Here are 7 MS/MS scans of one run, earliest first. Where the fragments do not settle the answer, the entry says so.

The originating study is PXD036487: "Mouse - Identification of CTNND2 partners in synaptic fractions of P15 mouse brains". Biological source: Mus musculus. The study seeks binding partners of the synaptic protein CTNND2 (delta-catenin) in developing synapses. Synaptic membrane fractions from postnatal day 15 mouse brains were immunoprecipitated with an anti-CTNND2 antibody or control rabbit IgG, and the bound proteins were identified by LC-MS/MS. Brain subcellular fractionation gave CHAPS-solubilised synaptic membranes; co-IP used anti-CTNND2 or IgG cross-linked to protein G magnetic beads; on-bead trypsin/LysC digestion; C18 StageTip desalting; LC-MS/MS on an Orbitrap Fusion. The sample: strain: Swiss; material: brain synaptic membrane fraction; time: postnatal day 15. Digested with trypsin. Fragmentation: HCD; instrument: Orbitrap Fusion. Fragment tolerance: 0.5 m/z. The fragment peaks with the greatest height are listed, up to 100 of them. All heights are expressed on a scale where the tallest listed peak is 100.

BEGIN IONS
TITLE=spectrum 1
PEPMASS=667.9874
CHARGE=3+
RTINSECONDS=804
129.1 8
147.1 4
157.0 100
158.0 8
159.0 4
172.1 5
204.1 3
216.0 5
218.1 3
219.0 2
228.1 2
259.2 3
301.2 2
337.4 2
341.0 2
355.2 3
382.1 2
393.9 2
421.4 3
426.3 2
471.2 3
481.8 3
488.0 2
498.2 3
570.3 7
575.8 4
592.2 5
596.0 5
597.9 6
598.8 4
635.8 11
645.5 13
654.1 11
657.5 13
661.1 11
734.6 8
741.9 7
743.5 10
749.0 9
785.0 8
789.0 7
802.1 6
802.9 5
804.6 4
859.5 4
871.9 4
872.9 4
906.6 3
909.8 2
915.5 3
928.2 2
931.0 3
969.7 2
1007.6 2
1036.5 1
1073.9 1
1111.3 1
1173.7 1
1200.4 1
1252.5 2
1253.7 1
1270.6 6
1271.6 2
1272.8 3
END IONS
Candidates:
- GNSSAVSKPDAGAGTMGSAHAK via the M+1 peak [99%]
Bonds covered: 10 of 21
Species: Mus musculus
Annotated peaks: 147.1 (y1+), 218.1 (y2+), 355.2 (y3+), 426.3 (y4+), 570.3 (y6+), 859.5 (y9+), 1270.6 (y14+), 635.8 (y14++), 743.5 (y16++), 871.9 (y19++), 172.1 (b2+), 259.2 (b3+), 928.2 (b21++), 129.1 (y1-H2O+), 734.6 (y16-H2O++), 498.2 (b6-H2O+), 1271.6 (y14+ isotope)

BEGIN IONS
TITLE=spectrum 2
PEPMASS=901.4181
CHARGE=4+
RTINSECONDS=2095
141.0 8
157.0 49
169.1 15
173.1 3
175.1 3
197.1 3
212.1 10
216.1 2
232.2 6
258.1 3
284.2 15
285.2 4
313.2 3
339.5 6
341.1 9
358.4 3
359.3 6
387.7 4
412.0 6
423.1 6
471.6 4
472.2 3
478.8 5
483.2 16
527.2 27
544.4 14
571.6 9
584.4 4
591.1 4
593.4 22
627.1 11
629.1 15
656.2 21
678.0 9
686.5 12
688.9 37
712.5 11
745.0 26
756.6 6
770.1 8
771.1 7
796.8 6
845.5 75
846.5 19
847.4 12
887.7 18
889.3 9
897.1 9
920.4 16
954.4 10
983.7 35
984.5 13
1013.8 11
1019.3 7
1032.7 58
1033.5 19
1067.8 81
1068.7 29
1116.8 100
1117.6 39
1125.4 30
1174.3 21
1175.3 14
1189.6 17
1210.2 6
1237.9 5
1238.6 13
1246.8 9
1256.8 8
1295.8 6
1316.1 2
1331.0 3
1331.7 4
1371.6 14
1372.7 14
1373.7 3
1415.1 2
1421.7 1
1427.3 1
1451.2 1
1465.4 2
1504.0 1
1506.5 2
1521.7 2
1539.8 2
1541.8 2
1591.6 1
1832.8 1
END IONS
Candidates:
- ASAPRPPPAPADGADPAPVEESEARPDGEGS[+79.9663]PSKGR [95%]
Error: -0.0 ppm
Bonds covered: 16 of 35
Species: Mus musculus
Annotated peaks: 175.1 (y1+), 232.2 (y2+), 544.4 (y5+), 954.4 (y9+), 1032.7 (y19++), 688.9 (y19+++), 712.5 (y20+++), 1116.8 (y21++), 745.0 (y21+++), 1174.3 (y22++), 1237.9 (y24++), 920.4 (y27+++), 1125.4 (y33+++), 483.2 (b5+), 339.5 (b7++), 387.7 (b8++), 845.5 (b9+), 423.1 (b9++), 1013.8 (b11+), 593.4 (b13++), 1256.8 (b14+), 629.1 (b14++), 1371.6 (b15+), 686.5 (b15++), 1539.8 (b17+), 157.0 (y1-H2O+), 527.2 (y5-NH3+), 1019.3 (y20-H3PO4++), 1246.8 (y25-H3PO4++), 141.0 (b2-H2O+), 212.1 (b3-H2O+), 656.2 (y19-H3PO4+++ or y18+++), 887.7 (y27-H3PO4+++ or y26+++), 983.7 (y18++ or y19-H3PO4++), 1067.8 (y20++ or y21-H3PO4++), 846.5 (b9+ isotope), 1372.7 (b15+ isotope)

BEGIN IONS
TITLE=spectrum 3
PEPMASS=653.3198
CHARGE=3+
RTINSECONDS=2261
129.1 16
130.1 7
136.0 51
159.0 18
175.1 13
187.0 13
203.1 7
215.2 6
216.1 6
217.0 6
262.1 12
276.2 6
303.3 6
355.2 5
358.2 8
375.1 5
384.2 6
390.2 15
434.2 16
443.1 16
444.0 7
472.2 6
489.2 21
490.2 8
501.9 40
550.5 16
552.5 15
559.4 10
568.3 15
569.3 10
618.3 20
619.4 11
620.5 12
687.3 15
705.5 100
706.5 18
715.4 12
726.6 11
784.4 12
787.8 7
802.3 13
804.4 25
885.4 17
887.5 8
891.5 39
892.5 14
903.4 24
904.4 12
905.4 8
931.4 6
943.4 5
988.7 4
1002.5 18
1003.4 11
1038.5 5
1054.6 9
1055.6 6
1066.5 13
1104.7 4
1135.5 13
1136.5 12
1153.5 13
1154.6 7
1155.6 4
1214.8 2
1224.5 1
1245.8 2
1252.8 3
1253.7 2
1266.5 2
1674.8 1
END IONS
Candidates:
- ARLPSCSSTYSVSEVQSR via the M+1 peak [99%]
Bonds covered: 12 of 17
Species: Mus musculus
Annotated peaks: 175.1 (y1+), 262.1 (y2+), 390.2 (y3+), 489.2 (y4+), 618.3 (y5+), 705.5 (y6+), 804.4 (y7+), 891.5 (y8+), 1054.6 (y9+), 943.4 (y17++), 715.4 (b7+), 358.2 (b7++), 802.3 (b8+), 903.4 (b9+), 1066.5 (b10+), 1153.5 (b11+), 472.2 (y4-NH3+), 885.4 (b9-H2O+), 1135.5 (b11-H2O+), 568.3 (b11-H2O++), 1038.5 (a10+), 687.3 (y6-H2O+ or a7+), 784.4 (b15++ or b8-H2O+), 136.0 (Imm-Y), 490.2 (y4+ isotope), 706.5 (y6+ isotope), 892.5 (y8+ isotope), 904.4 (b9+ isotope), 1055.6 (y9+ isotope), 1154.6 (b11+ isotope)

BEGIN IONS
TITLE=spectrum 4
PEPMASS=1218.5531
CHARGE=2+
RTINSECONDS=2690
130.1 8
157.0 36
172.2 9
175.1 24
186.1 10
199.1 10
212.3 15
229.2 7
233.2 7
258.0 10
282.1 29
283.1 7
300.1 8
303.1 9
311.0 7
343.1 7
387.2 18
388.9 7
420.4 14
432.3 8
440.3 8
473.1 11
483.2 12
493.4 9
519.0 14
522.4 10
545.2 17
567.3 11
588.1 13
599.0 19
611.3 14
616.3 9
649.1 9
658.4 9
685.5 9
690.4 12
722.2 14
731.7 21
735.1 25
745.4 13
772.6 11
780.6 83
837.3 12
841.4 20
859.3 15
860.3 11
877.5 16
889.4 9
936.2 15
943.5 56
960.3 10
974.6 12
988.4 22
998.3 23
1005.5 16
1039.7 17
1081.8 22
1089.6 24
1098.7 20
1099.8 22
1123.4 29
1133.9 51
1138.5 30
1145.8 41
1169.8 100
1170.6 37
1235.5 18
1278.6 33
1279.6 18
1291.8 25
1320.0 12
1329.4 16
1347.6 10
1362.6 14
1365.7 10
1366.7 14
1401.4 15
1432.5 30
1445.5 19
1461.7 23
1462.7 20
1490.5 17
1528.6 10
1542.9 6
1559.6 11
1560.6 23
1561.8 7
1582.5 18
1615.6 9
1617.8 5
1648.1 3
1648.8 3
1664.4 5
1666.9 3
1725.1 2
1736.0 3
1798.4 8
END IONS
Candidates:
- AAPTTSSSSSPPSPAS[+79.9663]PTSLNQGAR [95%]
Error: -2.0 ppm
Bonds covered: 11 of 24
Annotated peaks: 175.1 (y1+), 303.1 (y3+), 545.2 (y5+), 658.4 (y6+), 745.4 (y7+), 943.5 (y9+), 1278.6 (y12+), 1365.7 (y13+), 1559.6 (y15+), 780.6 (y15++), 616.3 (b7+), 877.5 (b10+), 974.6 (b11+), 157.0 (y1-H2O+), 229.2 (y2-NH3+), 1347.6 (y13-H2O+), 1445.5 (y14-NH3+), 1461.7 (y15-H3PO4+), 1133.9 (y24-H3PO4++), 859.3 (b10-H2O+), 212.3 (a3+), 1169.8 (p-H3PO4++), 1279.6 (y12+ isotope)

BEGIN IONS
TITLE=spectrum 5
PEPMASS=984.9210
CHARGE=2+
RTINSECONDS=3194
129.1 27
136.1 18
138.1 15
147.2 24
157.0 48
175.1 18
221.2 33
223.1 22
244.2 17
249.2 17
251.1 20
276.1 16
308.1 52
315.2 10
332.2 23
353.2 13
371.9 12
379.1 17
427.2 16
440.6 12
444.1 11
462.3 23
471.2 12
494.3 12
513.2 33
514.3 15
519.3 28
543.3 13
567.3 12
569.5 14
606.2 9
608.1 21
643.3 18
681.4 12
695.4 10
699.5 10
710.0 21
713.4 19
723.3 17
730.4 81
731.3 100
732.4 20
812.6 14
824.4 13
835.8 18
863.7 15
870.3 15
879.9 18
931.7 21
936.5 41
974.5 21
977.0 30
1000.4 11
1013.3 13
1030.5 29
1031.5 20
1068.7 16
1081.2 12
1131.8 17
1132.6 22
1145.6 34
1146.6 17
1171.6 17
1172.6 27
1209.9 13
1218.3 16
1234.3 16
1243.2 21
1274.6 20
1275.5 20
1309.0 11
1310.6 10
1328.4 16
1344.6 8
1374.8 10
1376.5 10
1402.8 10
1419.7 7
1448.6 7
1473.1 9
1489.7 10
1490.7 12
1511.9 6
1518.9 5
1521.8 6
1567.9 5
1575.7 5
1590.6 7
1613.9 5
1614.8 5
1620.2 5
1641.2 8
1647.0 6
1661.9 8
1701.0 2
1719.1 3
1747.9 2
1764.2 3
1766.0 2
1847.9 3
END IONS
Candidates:
- SYGATSQENGGWPN[+0.9840]GWEK [80%]
- SYGATSQEN[+0.9840]GGWPNGWEK [15%]
The peaks do not settle the modification site.
Species: Mus musculus
Annotated peaks (top candidate): 147.2 (y1+), 276.1 (y2+), 519.3 (y4+), 731.3 (y6+), 974.5 (y8+), 1031.5 (y9+), 1145.6 (y10+), 1274.6 (y11+), 1402.8 (y12+), 1489.7 (y13+), 1590.6 (y14+), 1661.9 (y15+), 251.1 (b2+), 308.1 (b3+), 379.1 (b4+), 567.3 (b6+), 695.4 (b7+), 824.4 (b8+), 129.1 (y1-H2O+), 713.4 (y6-H2O+), 1490.7 (b15-NH3+), 223.1 (a2+), 462.3 (y3+ or b5-H2O+), 136.1 (Imm-Y), 732.4 (y6+ isotope), 1146.6 (y10+ isotope)

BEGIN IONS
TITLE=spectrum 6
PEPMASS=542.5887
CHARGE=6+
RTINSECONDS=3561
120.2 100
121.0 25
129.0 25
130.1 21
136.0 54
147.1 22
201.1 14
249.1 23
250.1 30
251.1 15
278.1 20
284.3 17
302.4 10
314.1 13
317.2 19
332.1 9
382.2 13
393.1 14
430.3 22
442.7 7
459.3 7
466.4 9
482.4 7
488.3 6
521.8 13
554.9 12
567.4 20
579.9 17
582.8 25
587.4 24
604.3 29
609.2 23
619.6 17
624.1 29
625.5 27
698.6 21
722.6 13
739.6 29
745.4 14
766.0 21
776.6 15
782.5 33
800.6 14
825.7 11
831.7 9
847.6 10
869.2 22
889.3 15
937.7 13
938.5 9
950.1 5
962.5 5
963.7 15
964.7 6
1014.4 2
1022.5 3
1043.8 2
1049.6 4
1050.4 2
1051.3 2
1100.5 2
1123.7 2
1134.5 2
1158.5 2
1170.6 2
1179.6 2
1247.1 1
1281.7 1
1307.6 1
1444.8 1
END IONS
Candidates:
- NYDESFFEDQVHHRPPASEYTMHLGLK via the M+3 peak [98%]
Bonds covered: 16 of 26
Species: Mus musculus
Annotated peaks: 147.1 (y1+), 317.2 (y3+), 430.3 (y4+), 567.4 (y5+), 284.3 (y5++), 962.5 (y8+), 722.6 (y13++), 800.6 (y14++), 869.2 (y15++), 579.9 (y15+++), 937.7 (y16++), 1051.3 (y18++), 739.6 (y19+++), 782.5 (y20+++), 831.7 (y21+++), 278.1 (b2+), 393.1 (b3+), 609.2 (b5+), 129.0 (y1-H2O+), 250.1 (a2+), 625.5 (y11++ or y16+++), 120.2 (Imm-F), 136.0 (Imm-Y)

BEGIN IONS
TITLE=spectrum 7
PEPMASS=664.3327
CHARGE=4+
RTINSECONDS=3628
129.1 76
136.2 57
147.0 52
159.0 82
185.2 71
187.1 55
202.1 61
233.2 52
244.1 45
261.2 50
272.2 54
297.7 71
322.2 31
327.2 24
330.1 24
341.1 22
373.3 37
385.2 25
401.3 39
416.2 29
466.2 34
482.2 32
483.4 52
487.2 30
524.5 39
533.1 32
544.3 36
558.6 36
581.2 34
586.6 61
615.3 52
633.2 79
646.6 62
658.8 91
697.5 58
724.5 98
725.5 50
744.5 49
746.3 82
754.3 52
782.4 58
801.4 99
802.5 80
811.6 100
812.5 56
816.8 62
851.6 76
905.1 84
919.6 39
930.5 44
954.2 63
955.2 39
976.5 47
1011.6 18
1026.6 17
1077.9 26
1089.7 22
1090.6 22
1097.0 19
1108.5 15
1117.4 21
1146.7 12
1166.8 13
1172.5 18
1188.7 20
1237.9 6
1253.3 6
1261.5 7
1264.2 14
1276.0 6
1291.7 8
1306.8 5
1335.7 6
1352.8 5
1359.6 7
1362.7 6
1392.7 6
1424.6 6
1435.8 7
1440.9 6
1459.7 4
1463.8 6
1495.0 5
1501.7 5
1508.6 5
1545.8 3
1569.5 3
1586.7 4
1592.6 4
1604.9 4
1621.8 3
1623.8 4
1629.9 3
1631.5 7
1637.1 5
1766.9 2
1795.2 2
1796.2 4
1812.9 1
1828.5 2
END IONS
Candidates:
- METGDVIVSVNDTCVLGHTHAQVVK via the M+2 peak [85%]
- METGDVIVSVN[+0.9840]DTCVLGHTHAQVVK via the M+1 peak [15%]
Deamidation and a 13C precursor both add about 1 Da.
Bonds covered: 17 of 24
Species: Mus musculus
Annotated peaks (top candidate): 147.0 (y1+), 544.3 (y5+), 341.1 (y6++), 782.4 (y7+), 919.6 (y8+), 976.5 (y9+), 1089.7 (y10+), 1188.7 (y11+), 1291.7 (y12+), 646.6 (y12++), 1392.7 (y13+), 754.3 (y14++), 1621.8 (y15+), 811.6 (y15++), 954.2 (y18++), 1261.5 (y24++), 261.2 (b2+), 633.2 (b6+), 746.3 (b7+), 1090.6 (b21++), 129.1 (y1-H2O+), 327.2 (y3-H2O+), 1108.5 (y21-H2O++), 233.2 (a2+), 1117.4 (y21++ or a11+)